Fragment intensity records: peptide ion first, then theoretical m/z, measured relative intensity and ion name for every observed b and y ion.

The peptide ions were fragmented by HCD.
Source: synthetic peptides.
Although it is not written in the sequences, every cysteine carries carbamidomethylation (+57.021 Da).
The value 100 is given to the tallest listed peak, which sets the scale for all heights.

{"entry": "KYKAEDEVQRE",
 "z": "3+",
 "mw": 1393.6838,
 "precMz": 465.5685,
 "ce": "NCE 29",
 "data": {"148.060": [42, "y1"], "266.148": [12, "y4 2+"], "292.166": [17, "b2"], "304.162": [16, "y2"], "368.187": [21, "b6 2+"], "432.220": [88, "y3"], "432.709": [20, "b7 2+"], "531.289": [73, "y4"], "552.270": [19, "y9 2+"], "633.802": [100, "y10 2+"], "660.331": [25, "y5"], "775.358": [20, "y6"], "864.410": [12, "b7"], "975.438": [16, "y8"]}}

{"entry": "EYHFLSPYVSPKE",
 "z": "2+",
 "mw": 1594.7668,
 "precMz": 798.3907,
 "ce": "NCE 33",
 "data": {"148.060": [22, "y1"], "276.155": [37, "y2"], "373.208": [80, "y3"], "430.172": [100, "b3"], "460.240": [53, "y4"], "559.309": [19, "y5"], "577.241": [41, "b4"], "652.338": [23, "y11 2+"], "690.325": [20, "b5"], "777.357": [27, "b6"], "819.425": [25, "y7"], "906.457": [25, "y8"], "1019.541": [23, "y9"], "1037.473": [11, "b8"], "1136.541": [9, "b9"], "1166.609": [23, "y10"]}}

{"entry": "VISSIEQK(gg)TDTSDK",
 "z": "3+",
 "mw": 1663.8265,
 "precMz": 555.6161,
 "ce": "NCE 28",
 "data": {"147.113": [3, "y1"], "213.160": [22, "b2"], "262.140": [3, "y2"], "300.192": [2, "b3"], "349.172": [5, "y3"], "450.219": [9, "y4"], "454.720": [1, "y7 2+"], "518.749": [4, "y8 2+"], "565.246": [9, "y5"], "583.270": [7, "y9 2+"], "639.812": [13, "y10 2+"], "666.294": [21, "y6"], "683.328": [10, "y11 2+"], "726.844": [100, "y12 2+"], "783.386": [15, "y13 2+"], "908.432": [14, "y7"], "1036.491": [12, "y8"], "1165.533": [15, "y9"], "1278.617": [1, "y10"]}}